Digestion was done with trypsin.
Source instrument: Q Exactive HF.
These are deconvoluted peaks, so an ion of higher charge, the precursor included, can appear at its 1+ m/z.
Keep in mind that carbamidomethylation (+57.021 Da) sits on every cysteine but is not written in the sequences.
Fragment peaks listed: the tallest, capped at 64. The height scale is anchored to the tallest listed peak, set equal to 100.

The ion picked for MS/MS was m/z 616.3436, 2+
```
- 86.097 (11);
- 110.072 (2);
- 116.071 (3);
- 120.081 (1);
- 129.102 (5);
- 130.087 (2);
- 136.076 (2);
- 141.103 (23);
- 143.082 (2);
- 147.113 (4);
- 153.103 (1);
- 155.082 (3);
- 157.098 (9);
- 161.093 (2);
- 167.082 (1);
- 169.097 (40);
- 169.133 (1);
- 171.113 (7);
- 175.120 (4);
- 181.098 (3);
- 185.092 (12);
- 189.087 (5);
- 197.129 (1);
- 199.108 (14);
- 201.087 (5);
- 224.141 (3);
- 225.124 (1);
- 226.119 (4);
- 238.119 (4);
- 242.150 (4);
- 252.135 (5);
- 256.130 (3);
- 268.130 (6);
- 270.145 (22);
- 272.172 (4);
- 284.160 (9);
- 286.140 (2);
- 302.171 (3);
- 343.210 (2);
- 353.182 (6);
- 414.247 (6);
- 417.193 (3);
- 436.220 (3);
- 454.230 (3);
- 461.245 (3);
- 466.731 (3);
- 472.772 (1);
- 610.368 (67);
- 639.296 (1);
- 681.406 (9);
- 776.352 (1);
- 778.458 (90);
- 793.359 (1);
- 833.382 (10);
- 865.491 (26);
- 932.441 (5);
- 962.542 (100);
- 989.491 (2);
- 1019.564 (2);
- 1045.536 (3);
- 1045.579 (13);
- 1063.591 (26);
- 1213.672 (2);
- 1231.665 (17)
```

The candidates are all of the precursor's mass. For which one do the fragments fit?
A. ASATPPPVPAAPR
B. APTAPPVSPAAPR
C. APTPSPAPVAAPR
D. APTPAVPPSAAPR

Final answer: C, APTPSPAPVAAPR. Ion types: b and y; matched: 5 for A, 8 for B, 13 for C and 9 for D.

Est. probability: 99%
Peak annotations: {"a_2": 141.103, "int AA": 143.082, "int PS-28": 157.098, "int PS-18": 167.082, "b_2": 169.097, "int PV-28": 169.133, "int VA": 171.113, "y_1": 175.120, "int PT-18": 181.098, "int PS": 185.092, "int PV": 197.129, "int PT": 199.108, "int SPA-18": 238.119, "a_3": 242.150, "b_3-18": 252.135, "int SPA": 256.130, "int TPS-18": 268.130, "b_3": 270.145, "y_2": 272.172, "int TPS": 286.140, "y_3": 343.210, "int PSPA": 353.182, "y_4": 414.247, "b_5-18": 436.220, "b_5": 454.230, "y_10-18^2+": 472.772, "y_6": 610.368, "y_7": 681.406, "y_8": 778.458, "y_9": 865.491, "y_10": 962.542, "y_11-18": 1045.579, "y_11": 1063.591}